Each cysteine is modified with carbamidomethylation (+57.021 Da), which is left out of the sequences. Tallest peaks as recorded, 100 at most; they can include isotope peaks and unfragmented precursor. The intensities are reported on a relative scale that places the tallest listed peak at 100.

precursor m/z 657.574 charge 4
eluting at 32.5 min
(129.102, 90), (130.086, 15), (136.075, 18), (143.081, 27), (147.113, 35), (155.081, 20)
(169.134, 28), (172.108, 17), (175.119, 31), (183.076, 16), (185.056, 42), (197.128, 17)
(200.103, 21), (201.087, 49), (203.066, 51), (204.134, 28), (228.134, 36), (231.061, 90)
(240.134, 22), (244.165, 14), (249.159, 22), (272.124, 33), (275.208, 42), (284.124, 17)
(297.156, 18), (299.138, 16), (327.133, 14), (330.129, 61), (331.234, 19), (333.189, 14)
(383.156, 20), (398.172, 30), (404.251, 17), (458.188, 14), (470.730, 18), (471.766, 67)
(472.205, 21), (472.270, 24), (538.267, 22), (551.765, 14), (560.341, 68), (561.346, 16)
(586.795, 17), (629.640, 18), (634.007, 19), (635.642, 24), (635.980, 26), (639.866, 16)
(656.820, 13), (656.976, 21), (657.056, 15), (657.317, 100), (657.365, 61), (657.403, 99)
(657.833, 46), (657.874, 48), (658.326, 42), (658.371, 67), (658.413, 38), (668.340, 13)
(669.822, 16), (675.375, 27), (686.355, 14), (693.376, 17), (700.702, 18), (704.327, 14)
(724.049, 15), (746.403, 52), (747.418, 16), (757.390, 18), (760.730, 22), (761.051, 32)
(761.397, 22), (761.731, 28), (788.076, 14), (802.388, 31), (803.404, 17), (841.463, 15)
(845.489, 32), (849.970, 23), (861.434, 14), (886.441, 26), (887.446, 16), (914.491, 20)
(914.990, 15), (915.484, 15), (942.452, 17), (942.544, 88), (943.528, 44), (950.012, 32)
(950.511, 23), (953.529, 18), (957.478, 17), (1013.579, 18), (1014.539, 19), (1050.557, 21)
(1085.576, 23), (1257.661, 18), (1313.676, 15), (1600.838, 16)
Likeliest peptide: DDVQAAEAEANKKDEAPVADGVEKK, probability 0.99
Formula: C109H179N31O44
Calculated monoisotopic mass: 2626.2722 Da
Intensity explained: 36%
Bonds covered: 18 of 24
Species: Homo sapiens
Observed mass: 2626.267 Da
Annotated peaks:
129.102 → y1-H2O
130.086 → y1-NH3
147.113 → y1
203.066 → a2
231.061 → b2
275.208 → y2
330.129 → b3
404.251 → y3
458.188 → b4
471.766 → y9(2+)
472.270 → y9(2+) M+1
560.341 → y5
561.346 → y5 M+1
675.375 → y6
693.376 → y13(2+)
724.049 → y21(3+)
746.403 → y7
841.463 → y16-NH3(2+)
845.489 → y8
849.970 → y16(2+)
914.491 → y17(2+)
914.990 → y17(2+) M+1
942.544 → y9
950.012 → y18(2+)
950.511 → y18(2+) M+1
1013.579 → y10
1014.539 → y19(2+)
1085.576 → y21(2+)
1257.661 → y12

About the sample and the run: The sample was obtained from Homo sapiens. Experimental condition: clinical group: histologically normal; time: fetal; material: gut; extract: basic reversed-phase peptide fractionation; method: basic reversed-phase fractionation, LTQ Orbitrap Elite; fraction: 03. enzyme=trypsin. Dissociation method: HCD.